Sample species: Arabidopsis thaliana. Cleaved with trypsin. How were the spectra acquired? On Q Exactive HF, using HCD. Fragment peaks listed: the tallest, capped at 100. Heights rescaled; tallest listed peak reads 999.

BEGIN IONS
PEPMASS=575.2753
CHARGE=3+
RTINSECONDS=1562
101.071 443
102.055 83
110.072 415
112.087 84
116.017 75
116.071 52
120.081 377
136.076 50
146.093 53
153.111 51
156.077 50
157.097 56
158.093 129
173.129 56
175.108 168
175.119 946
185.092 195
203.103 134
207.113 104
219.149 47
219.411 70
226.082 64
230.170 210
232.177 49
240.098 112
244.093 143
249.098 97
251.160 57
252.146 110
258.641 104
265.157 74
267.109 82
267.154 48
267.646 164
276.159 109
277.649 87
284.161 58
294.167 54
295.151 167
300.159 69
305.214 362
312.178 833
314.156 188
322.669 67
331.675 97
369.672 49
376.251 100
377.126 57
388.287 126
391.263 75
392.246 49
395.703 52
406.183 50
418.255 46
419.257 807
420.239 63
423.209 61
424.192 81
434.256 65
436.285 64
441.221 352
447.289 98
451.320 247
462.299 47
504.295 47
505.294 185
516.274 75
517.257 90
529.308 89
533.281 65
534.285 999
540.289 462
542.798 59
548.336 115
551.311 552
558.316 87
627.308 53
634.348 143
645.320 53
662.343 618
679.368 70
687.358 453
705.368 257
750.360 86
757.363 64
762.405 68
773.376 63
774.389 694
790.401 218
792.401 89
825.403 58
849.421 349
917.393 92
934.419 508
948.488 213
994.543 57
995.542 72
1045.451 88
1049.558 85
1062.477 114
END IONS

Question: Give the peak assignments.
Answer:
ion	m/z
y1	175.12
y2	312.18
y3	441.22
y4	540.29
y5	687.36
y6	774.39
y7	934.42
y8	1062.48
b1	419.26
b2	534.29
b3	662.34
b4	790.40
y1-17	158.09
y2-18	294.17
y2-17	295.15
y3-18	423.21
y3-17	424.19
y6-17	757.36
y7-17	917.39
y8-17	1045.45
b2-18	516.27
b2-17	517.26
b3-17	645.32
b4-17	773.38
a1	391.26
a3	634.35
a4	762.41
internal DQ	244.09
internal EH-18	249.10
internal EH	267.11
Imm-Q	101.07
Imm-E	102.06
Imm-H	110.07
Imm-R-17	112.09
Imm-F	120.08
tag ion	305.21

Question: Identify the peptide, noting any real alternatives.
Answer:
* [+304.2071]-NDQQC[+57.0215]SFVEHR (99%)

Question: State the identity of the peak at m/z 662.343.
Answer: m/z 662.343 corresponds to b3, i.e. the first 3 residues (NDQ), charge 1+.

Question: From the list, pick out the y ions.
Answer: y1, y2, y3, y4, y5, y6, y7 and y8.

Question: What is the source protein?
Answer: AP-4 complex subunit sigma (At2g19790, O82201), residues 44 to 54.